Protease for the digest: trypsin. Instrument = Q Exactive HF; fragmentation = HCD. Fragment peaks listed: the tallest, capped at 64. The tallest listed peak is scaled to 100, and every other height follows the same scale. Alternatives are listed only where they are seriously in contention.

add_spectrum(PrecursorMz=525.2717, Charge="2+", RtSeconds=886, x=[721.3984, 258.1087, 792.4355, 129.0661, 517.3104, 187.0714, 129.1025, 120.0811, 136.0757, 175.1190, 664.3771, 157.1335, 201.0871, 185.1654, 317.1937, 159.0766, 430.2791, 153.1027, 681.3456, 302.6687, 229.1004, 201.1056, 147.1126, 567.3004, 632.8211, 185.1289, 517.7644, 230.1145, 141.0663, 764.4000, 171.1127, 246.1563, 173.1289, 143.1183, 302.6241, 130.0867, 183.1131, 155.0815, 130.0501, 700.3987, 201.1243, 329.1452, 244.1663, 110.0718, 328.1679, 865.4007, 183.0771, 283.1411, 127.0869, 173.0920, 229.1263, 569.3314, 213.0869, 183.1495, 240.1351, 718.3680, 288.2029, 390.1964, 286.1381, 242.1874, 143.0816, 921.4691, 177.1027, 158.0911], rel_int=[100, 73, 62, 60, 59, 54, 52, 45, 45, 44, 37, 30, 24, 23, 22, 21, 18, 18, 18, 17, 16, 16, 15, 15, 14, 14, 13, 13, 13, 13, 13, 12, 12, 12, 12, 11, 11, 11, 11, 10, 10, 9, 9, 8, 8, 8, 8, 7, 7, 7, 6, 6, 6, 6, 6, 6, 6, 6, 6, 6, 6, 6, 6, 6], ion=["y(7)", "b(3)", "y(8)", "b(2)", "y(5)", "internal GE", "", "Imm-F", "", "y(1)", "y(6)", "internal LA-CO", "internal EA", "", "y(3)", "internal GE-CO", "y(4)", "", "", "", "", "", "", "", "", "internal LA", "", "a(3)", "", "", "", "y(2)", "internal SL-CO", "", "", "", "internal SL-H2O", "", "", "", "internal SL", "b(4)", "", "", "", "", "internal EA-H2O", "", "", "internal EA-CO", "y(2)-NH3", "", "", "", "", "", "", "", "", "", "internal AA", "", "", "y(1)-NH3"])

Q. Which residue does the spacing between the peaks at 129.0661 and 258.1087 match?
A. The difference is 129.0426, which corresponds to glutamate (E), residue mass 129.0426.

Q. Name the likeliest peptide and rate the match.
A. {"AGEAGFSLAAR": "confident, 99%"}

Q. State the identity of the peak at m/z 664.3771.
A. You are looking at y(6) at m/z 664.3771, which corresponds to the last 6 residues (FSLAAR), charge 1+.

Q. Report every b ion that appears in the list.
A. b2, b3 and b4.

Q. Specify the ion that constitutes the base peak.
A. The ion y(7) gives the peak at m/z 721.3984; it corresponds to the last 7 residues (GFSLAAR), charge 1+.

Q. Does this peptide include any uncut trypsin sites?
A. No missed cleavages.